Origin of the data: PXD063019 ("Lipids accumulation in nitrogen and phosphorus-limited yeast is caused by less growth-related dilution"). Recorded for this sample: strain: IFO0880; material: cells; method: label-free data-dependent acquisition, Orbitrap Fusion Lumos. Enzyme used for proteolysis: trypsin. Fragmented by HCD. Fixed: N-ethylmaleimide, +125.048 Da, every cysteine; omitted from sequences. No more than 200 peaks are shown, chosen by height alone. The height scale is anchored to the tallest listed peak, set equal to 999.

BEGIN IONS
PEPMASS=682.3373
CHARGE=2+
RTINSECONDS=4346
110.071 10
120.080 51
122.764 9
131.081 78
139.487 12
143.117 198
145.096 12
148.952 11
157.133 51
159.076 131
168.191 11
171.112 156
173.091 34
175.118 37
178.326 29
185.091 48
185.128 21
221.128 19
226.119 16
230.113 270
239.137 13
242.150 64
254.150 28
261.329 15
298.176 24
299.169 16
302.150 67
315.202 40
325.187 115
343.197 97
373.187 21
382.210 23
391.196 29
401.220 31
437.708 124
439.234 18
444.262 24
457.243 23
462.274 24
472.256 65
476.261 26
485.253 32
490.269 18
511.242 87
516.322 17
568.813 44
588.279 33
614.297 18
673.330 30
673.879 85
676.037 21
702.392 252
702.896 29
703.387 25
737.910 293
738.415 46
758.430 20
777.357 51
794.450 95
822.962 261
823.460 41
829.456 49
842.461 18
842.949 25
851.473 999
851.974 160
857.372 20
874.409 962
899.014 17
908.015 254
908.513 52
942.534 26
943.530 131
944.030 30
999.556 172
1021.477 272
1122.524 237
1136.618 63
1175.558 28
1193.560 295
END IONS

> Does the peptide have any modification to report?
No modification to report.

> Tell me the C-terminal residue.
Arginine, R.

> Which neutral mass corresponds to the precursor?
The value is 1362.660 Da, the product of (m/z − 1.00728) and 2.

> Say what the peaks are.
175.118 y1, 485.253 y3, 614.297 y4, 777.357 y5, 874.409 y6, 437.708 y6^2, 1021.477 y7, 511.242 y7^2, 1122.524 y8, 1193.560 y9, 171.112 b2, 242.150 b3, 343.197 b4, 490.269 b5, 1175.558 y9-H2O, 588.279 y9-H2O^2, 325.187 b4-H2O, 472.256 b5-H2O, 143.117 a2, 315.202 a4, 462.274 a5, 673.330 prec-H2O^2, 145.096 internal-AT-CO, 173.091 internal-AT, 120.080 F immonium

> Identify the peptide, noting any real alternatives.
AVATFPYEYFR
Posterior probability: 99%
Competing matches: none

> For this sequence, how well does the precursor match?
The theoretical m/z is 682.3377, which gives an error of -0.6 ppm.